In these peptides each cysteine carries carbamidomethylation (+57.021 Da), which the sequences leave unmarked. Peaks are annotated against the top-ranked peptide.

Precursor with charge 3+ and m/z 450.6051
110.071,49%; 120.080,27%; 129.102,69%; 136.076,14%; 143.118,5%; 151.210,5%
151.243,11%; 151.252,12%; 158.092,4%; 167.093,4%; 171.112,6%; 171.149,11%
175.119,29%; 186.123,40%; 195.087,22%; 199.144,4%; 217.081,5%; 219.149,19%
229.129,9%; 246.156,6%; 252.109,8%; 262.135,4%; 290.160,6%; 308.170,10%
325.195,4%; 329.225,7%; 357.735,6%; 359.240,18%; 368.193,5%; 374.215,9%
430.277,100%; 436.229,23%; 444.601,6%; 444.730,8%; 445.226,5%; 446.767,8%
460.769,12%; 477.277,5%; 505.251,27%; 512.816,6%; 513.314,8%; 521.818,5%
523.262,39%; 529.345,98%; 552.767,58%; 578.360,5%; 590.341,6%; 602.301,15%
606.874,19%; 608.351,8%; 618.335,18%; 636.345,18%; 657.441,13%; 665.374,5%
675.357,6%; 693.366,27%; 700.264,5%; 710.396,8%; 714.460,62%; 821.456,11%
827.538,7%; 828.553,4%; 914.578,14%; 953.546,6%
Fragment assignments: 430.277 [y4], 529.345 [y5], 714.460 [y7], 110.071 [immonium H], 186.123 [internal GK], 523.262 [b5], 175.119 [y1], 693.366 [b7], 505.251 [b5-H2O], 436.229 [b4], 195.087 [b2], 606.874 [y12 2+], 359.240 [y3], 618.335 [b6-H2O], 636.345 [b6], 914.578 [y9], 657.441 [y6], 460.769 [b9 2+], 821.456 [b8], 308.170 [b3], 229.129 [y2-NH3], 513.314 [y10-H2O 2+ isotope], 608.351 [a6], 827.538 [y8], 329.225 [y6 2+], 512.816 [y10-H2O 2+], 675.357 [b7-H2O], 444.601 [prec-H2O 3+], 246.156 [y2], 290.160 [b3-H2O], 357.735 [y7 2+], 171.112 [internal GL], 665.374 [a7], 521.818 [y10 2+], 143.118 [internal GL-CO], 578.360 [y11 2+], 158.092 [y1-NH3], 167.093 [a2], 262.135 [b5 2+]
What it could be:
1. HGLQSLGKVAIAR, probability 99%
Mods: none
Chemical formula: C59H104N20O16
Theoretical neutral mass: 1348.7939 Da
Share of listed intensity explained: 70%
Cleavages seen: 12 of 12
From protein: Protein PRRC2A (PRRC2A, P48634)
Protein positions: 42-54
Neutral mass: 1348.793 Da
Residues the ladder does not order: none

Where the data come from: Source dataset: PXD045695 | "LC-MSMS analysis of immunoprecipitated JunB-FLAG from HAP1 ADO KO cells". The sample analysed here came from Homo sapiens. Recorded for this sample: strain: HAP1; material: cells; genotype: ADO knockout, transfected with JUNB-FLAG plasmid; health: chronic myelogenous leukemia derived cell line; treatment: non-targeting control siRNA; dose: 25 nM siRNA; medium: IMDM; extract: JUNB-FLAG immunoprecipitation (Flag-Trap), Arg-C digest. Instrument: Orbitrap Eclipse (fragmentation by HCD).